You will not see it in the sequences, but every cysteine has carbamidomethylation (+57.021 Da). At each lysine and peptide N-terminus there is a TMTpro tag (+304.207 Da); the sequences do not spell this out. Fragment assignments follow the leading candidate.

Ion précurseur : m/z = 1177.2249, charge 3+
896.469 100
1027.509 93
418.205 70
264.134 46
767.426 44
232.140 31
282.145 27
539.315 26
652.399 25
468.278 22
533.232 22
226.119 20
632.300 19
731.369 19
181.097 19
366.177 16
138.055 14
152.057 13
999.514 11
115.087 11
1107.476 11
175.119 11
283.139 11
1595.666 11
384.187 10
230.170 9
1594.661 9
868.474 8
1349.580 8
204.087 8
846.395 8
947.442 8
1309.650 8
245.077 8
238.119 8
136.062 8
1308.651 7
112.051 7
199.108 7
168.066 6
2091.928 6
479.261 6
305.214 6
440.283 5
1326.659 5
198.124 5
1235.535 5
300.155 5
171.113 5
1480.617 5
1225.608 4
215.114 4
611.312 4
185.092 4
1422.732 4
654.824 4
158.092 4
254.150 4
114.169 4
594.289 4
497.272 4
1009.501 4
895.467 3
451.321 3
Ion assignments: 175.12 y1 +R, 232.14 y2 +G, 181.10 y3++ +E, 418.21 y4 +G, 533.23 y5 +D, 632.30 y6 +V, 731.37 y7 +V, 846.40 y8 +D, 947.44 y9 +T, 1107.48 y10 +C, 1235.54 y11 +Q, 1349.58 y12 +N, 1480.62 y13 +M, 1594.66 y14 +N, 468.28 b1 +Y, 539.32 b2 +A, 652.40 b3 +L, 767.43 b4 +D, 896.47 b5 +E, 1027.51 b6 +M, 1225.61 b8 +PT, 1326.66 b9 +T, 158.09 y1-NH3, 215.11 y2-NH3, 1009.50 b6-H2O, 1308.65 b9-H2O, 440.28 a1, 868.47 a5, 999.51 a6, 171.11 int PT-CO, 198.12 int PQ-CO, 199.11 int PT, 226.12 int PQ, 245.08 int DE, 283.14 int PQG, 300.16 int ALD, 384.19 int PQGT, 497.27 int PQGTI, 611.31 int PQGTIN, 305.21 whole tag, 1309.65 b9-H2O isotope, 1595.67 y14 isotope
Proposed peptide: YALDEMPTTLPQGTINMNQCTDVVDGEGR
Chance of being right: 0.99
Theoretical neutral mass: 3528.6496 Da; Mass error: +0.9 ppm; Matched intensity: 77%; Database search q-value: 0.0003; Source protein: Myosin phosphatase Rho-interacting protein (MPRIP, Q6WCQ1); Species: Homo sapiens; Order not shown by the fragments: P7-T8, L10-I15

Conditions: The specimen is from Homo sapiens. Digestion: trypsin. Tandem mass spectra were obtained on Orbitrap Exploris 480 by means of HCD fragmentation.